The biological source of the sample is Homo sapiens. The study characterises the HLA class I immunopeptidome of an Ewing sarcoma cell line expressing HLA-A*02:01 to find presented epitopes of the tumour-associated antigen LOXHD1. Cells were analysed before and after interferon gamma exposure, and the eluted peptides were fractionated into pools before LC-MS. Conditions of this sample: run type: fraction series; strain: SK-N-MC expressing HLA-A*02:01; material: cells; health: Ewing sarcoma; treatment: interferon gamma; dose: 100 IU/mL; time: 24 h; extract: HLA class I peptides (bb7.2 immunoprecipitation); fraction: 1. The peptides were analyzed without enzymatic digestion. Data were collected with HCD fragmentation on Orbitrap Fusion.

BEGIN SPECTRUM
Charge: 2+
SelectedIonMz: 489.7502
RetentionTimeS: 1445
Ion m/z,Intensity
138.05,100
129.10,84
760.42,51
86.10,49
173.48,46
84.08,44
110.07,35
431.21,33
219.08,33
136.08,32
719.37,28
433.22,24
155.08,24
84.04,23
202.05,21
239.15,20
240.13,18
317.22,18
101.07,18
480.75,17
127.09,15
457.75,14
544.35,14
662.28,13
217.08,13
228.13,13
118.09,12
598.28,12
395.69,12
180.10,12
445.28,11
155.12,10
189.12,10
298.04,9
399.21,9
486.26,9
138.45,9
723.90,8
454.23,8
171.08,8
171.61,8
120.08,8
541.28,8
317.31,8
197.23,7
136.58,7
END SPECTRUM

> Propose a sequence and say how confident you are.
AM[Oxidation]SEVQKAV (very strong)

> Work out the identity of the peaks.
Imm-E-H2O at 84.04 | Imm-K-NH3 at 84.08 | Imm-Q at 101.07 | y1 at 118.09 | b2-CH4SO at 155.08 | y2 at 189.12 | b2 at 219.08 | y3 at 317.22 | b7++ at 395.69 | b8++ at 431.21 | y4 at 445.28 | y8++ at 454.23 | parent-CH4SO++ at 457.75 | parent-H2O++ at 480.75 | y5 at 544.35 | b6 at 662.28 | y7 at 760.42

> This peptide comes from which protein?
Protein CBFA2T2 (CBFA2T2, O43439), residues 452 to 460.

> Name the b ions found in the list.
b2, b6, b7 and b8.